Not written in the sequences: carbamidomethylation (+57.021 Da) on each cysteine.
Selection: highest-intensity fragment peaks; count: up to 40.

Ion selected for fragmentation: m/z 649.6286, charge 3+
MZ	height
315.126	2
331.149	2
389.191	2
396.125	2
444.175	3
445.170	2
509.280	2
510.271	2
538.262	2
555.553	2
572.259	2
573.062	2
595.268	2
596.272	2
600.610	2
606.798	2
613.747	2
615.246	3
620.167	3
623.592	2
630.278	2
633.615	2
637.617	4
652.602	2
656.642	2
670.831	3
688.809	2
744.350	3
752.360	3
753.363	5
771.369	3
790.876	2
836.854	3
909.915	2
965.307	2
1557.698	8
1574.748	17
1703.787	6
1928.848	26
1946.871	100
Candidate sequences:
1) (+42.01)-SNEAYQHDHTVNPHQK - very strong
Elemental formula: C82H119N27O29 | Precursor error: -1.4 ppm | Bonds covered: 8 of 15 | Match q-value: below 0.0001 | Precursor neutral mass: 1945.864 Da | Order taken from the database: S1-N2, D8-N12, P13-H14, Q15-K16
Fragment assignments:
| m/z | ion |
|---|---|
| 509.28 | y4 |
| 538.26 | y9^2 |
| 606.80 | y10^2 +H |
| 670.83 | y11^2 +Q |
| 752.36 | y12^2 +Y |
| 1574.75 | y13 +A |
| 1703.79 | y14 +E |
| 444.18 | b4 |
| 836.85 | b14^2 |
| 1557.70 | y13-NH3 |
| 1946.87 | prec |

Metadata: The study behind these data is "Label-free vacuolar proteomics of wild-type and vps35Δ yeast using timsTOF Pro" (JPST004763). The sample originates from Saccharomyces cerevisiae. The sample: strain: BY4741; material: isolated vacuoles; genotype: vps35 deletion; time: stationary phase. The digesting enzyme was trypsin. The mass spectrometer was timsTOF Pro.